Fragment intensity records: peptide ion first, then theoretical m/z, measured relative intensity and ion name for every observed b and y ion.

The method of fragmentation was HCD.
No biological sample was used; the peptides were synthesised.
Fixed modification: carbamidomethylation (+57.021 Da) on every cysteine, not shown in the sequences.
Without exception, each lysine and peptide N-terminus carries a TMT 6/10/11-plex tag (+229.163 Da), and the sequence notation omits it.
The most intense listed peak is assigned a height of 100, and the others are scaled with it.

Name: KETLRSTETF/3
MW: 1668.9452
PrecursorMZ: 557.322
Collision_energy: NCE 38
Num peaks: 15
166.086 100 y1
267.134 52 y2
294.218 19 b1++
358.739 41 b2++
409.263 25 b3++
465.805 27 b4++
543.855 5 b5++
587.428 2 b1
637.895 4 b7++
702.417 20 b8++
740.357 2 y6
752.940 7 b9++
853.441 3 y7
954.489 9 y8
1083.532 6 y9

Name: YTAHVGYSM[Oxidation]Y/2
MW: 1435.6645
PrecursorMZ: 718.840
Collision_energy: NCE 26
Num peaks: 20
182.081 2 y1
329.117 26 y2
393.234 5 b1
401.226 14 b5++
416.149 32 y3
429.737 47 b6++
494.281 7 b2
511.269 58 b7++
554.785 67 b8++
565.318 30 b3
579.212 8 y4
628.303 58 b9++
636.233 16 y5
702.377 100 b4
735.302 23 y6
801.446 71 b5
858.467 32 b6
872.361 7 y7
1021.530 45 b7
1108.562 11 b8

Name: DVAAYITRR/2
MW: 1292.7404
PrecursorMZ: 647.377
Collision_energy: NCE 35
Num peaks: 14
175.119 100 y1
331.220 2 y2
345.197 39 b1
444.266 7 b2
475.283 20 y8++
515.303 9 b3
560.322 13 b8++
586.340 19 b4
749.403 20 b5
779.452 2 y6
862.487 8 b6
949.558 6 y8
963.535 4 b7
1119.636 14 b8

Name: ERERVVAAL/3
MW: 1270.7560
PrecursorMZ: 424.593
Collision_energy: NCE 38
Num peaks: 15
132.102 100 y1
203.139 30 y2
258.161 18 b2++
322.682 4 b3++
359.213 11 b1
400.732 56 b4++
450.267 25 b5++
457.283 7 y8++
499.801 79 b6++
515.314 5 b2
535.319 99 b7++
570.838 21 b8++
644.357 7 b3
757.457 3 y7
1069.632 3 b7

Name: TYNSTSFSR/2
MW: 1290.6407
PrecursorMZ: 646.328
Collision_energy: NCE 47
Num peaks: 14
175.119 100 y1
262.151 13 y2
331.218 44 b1
409.219 8 y3
494.281 42 b2
496.251 14 y4
597.299 10 y5
608.324 51 b3
684.331 12 y6
695.356 26 b4
796.404 17 b5
798.374 9 y7
883.436 10 b6
961.437 10 y8

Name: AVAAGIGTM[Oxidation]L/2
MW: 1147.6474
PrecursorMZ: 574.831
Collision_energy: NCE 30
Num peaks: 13
132.102 10 y1
279.137 55 y2
301.207 4 b1
380.185 11 y3
400.276 13 b2
437.206 10 y4
471.313 18 b3
542.350 29 b4
550.291 2 y5
599.371 100 b5
712.456 61 b6
769.477 39 b7
870.525 23 b8